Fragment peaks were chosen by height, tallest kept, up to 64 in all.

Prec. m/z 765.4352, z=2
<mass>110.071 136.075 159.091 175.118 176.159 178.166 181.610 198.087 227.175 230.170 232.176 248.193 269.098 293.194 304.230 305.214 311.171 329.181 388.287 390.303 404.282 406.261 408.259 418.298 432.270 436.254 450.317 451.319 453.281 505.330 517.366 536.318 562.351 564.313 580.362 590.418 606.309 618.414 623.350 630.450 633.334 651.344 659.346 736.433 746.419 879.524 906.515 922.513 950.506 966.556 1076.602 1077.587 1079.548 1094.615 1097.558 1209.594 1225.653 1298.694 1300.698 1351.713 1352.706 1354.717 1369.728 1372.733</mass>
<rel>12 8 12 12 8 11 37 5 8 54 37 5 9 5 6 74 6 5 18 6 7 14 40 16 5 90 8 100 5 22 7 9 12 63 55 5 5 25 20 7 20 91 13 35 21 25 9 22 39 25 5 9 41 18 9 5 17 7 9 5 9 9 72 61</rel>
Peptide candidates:
1. (+304.21)-MQSLWEK(+304.21) [0.95]
Molecular formula: C57[13C]14H114N12[15N]4O18S
Precursor mass error: -0.7 ppm
Matched intensity: 56%
Bonds covered: 5 of 6
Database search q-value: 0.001
Measured neutral mass: 1528.856 Da
Fragment ions:
451.32,y1
651.34,b3
436.25,b1
305.21,whole tag
564.31,b2
580.36,y2
1079.55,b6
408.26,a1
950.51,b5
966.56,y5
879.52,y4
922.51,a5
746.42,b4-H2O
633.33,b3-H2O
623.35,a3
1094.62,y6
159.09,immonium W
562.35,y2-H2O
536.32,a2
1077.59,y6-NH3
311.17,int(QSL-H2O)
1076.60,y6-H2O
329.18,int(QSL)

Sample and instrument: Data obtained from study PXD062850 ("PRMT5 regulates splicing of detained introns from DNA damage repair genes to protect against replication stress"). The sample was prepared from Homo sapiens. Conditions of this sample: material: Merkel cell carcinoma cells. The digesting enzyme was trypsin. Instrument: Orbitrap Eclipse (fragmentation by HCD).